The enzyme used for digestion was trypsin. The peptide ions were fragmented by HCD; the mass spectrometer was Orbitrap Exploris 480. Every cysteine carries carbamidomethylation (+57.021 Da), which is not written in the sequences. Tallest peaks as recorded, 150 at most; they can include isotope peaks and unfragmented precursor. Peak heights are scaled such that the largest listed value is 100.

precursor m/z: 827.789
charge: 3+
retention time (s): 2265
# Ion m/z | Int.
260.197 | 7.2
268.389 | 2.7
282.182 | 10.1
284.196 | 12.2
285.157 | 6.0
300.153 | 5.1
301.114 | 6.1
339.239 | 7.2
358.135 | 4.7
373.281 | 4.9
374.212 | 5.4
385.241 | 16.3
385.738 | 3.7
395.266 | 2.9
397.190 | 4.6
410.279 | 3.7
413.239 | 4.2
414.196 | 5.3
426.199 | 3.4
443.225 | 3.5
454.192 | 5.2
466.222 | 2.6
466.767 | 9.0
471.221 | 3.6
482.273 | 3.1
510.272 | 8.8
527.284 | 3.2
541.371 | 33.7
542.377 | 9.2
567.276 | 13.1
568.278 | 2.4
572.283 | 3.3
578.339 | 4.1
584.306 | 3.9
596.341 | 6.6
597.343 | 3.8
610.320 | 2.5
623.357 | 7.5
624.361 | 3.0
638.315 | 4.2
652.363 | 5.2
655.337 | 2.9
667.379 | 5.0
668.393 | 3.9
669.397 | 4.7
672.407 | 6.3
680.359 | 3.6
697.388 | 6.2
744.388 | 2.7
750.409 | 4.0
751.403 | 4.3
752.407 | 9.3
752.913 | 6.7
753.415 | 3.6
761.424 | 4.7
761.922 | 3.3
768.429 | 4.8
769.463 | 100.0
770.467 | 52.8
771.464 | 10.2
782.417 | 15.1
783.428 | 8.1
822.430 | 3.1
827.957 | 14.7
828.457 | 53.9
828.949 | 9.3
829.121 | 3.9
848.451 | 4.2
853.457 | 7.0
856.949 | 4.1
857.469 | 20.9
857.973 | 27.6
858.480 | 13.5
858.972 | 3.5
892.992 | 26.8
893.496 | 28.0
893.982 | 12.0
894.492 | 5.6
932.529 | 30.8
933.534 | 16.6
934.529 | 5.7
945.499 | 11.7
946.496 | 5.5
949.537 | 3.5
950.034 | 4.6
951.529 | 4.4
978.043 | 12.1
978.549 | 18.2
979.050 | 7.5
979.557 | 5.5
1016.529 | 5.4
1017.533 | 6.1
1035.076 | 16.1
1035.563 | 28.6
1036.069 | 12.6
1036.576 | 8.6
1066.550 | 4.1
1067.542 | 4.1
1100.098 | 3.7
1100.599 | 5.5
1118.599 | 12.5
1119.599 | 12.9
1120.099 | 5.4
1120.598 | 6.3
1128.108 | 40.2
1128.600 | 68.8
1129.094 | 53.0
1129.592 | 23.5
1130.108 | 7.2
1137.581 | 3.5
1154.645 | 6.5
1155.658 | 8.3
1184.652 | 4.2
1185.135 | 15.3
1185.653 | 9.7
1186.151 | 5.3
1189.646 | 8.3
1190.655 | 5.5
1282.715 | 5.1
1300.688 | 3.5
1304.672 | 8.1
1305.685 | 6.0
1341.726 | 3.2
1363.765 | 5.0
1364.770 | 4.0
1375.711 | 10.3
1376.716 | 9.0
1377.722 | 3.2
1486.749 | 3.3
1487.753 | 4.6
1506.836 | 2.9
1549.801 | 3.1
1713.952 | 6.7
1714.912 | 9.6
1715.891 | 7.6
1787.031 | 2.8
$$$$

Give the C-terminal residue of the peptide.
It is lysine (K).

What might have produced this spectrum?
ILGENGIAPLKADAWYPMPALLK
Certainty: 99%

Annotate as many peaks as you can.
[(260.197, "y2+"), (282.182, "IAP internal"), (284.196, "b3+"), (285.157, "NGI internal"), (300.153, "LGE internal"), (301.114, "GEN internal"), (339.239, "PLK internal"), (358.135, "GENG internal"), (373.281, "y3+"), (385.241, "y7++"), (385.738, "y7++ 13C"), (395.266, "IAPL internal"), (397.190, "PMPA internal"), (410.279, "APLK internal"), (413.239, "b4+"), (414.196, "LGEN internal"), (466.767, "y8++"), (510.272, "PMPAL internal"), (527.284, "b5+"), (541.371, "y5+"), (542.377, "y5+ 13C"), (567.276, "b6-NH3+"), (568.278, "b6-NH3+ 13C"), (584.306, "b6+"), (596.341, "PLKADA internal"), (597.343, "PLKADA internal 13C"), (623.357, "PMPALL internal"), (624.361, "PMPALL internal 13C"), (669.397, "a7+"), (672.407, "y6+"), (680.359, "b7-NH3+"), (697.388, "b7+"), (750.409, "b8-H2O+"), (751.403, "b8-NH3+"), (752.407, "y13++"), (752.913, "y13++ 13C"), (753.415, "y13++ 13C2"), (768.429, "b8+"), (769.463, "y7+"), (770.467, "y7+ 13C"), (771.464, "y7+ 13C2"), (848.451, "b9-NH3+"), (856.949, "b16++"), (857.469, "y15++"), (857.973, "y15++ 13C"), (858.480, "y15++ 13C2"), (892.992, "y16++"), (893.496, "y16++ 13C"), (932.529, "y8+"), (933.534, "y8+ 13C"), (934.529, "y8+ 13C2"), (949.537, "y17++"), (950.034, "y17++ 13C"), (978.043, "y18++"), (978.549, "b10+"), (979.557, "b10+ 13C"), (1035.076, "y19++"), (1118.599, "y9+"), (1119.599, "y21-NH3++"), (1120.099, "y21-NH3++ 13C"), (1120.598, "y21-NH3++ 13C2"), (1128.108, "y21++"), (1128.600, "y21++ 13C"), (1129.094, "y21++ 13C2"), (1129.592, "y21++ 13C3"), (1184.652, "y22++"), (1189.646, "y10+"), (1190.655, "y10+ 13C"), (1304.672, "y11+"), (1305.685, "y11+ 13C"), (1363.765, "b14+"), (1364.770, "b14+ 13C"), (1375.711, "y12+"), (1376.716, "y12+ 13C"), (1377.722, "y12+ 13C2"), (1713.952, "y15+")]

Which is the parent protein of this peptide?
4-vinyl reductase 4VR domain-containing protein (MXAN_6755, Q1CXK1), residues 46 to 68.